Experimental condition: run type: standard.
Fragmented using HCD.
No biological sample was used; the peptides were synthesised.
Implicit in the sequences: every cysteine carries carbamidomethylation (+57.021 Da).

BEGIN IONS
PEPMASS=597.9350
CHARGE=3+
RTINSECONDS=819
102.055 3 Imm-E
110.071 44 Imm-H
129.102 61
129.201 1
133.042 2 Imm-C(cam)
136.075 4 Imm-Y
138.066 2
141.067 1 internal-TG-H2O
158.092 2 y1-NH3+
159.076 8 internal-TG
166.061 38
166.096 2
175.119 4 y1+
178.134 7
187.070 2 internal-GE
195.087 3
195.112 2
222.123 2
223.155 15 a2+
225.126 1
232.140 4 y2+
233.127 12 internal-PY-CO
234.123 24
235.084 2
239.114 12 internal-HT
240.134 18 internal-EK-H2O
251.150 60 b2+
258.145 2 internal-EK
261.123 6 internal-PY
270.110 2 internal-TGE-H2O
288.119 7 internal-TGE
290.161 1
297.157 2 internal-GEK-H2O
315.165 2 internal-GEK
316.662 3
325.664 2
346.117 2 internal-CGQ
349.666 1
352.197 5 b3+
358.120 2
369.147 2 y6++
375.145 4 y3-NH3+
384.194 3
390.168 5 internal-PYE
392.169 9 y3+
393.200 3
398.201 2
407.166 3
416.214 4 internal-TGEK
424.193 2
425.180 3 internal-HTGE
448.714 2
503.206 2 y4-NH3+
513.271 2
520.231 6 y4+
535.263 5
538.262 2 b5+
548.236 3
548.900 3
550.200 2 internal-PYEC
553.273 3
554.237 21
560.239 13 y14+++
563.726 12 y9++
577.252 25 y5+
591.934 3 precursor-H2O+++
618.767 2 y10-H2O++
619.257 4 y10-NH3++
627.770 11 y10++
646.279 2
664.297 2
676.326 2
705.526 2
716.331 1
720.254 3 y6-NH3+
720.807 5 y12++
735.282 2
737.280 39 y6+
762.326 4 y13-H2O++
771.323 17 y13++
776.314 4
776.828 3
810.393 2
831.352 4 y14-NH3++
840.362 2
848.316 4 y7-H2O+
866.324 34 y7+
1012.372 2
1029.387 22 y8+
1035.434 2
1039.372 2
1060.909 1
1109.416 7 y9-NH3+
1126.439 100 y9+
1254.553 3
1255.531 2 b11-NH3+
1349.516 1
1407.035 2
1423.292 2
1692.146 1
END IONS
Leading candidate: IHTGEKPYECGQCGR (confidence 99%)
Modifications: only the fixed ones; Elemental formula: C73H114N24O25S2; Calculated monoisotopic mass: 1790.7828 Da; Error: +0.2 ppm; Intensity explained: 70%; Measured neutral mass: 1790.783 Da; Order not fixed by the main ion series: G4-E5